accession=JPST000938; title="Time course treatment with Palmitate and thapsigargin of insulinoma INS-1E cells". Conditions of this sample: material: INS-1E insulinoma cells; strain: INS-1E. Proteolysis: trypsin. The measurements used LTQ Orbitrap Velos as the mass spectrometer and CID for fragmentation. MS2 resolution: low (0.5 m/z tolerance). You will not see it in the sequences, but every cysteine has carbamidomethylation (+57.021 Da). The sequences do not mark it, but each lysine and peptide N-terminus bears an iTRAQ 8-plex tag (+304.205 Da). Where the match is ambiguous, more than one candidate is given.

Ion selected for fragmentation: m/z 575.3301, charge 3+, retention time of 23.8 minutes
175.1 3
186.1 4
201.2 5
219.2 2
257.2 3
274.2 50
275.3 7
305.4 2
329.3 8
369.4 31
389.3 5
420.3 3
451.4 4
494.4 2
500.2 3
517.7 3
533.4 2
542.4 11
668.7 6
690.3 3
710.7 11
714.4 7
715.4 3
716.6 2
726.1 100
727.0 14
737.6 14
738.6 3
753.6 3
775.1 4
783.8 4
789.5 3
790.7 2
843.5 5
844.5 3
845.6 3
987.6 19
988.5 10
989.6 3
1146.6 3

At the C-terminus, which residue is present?
R = arginine.

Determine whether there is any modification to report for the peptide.
No.

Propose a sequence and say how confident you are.
1. KPTVDADDVR - secure, 99%

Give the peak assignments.
175.1 (y1); 257.2 (y2-NH3); 274.2 (y2); 369.4 (b1++); 389.3 (y3); 494.4 (y9++); 668.7 (b7++); 690.3 (y6); 726.1 (b8++); 737.6 (b1); 738.6 (b1 iso1); 789.5 (y7); 987.6 (y9); 988.5 (y9 iso1)

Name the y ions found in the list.
y1, y2, y3, y6, y7 and y9.

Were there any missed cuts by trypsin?
Missed sites: 0.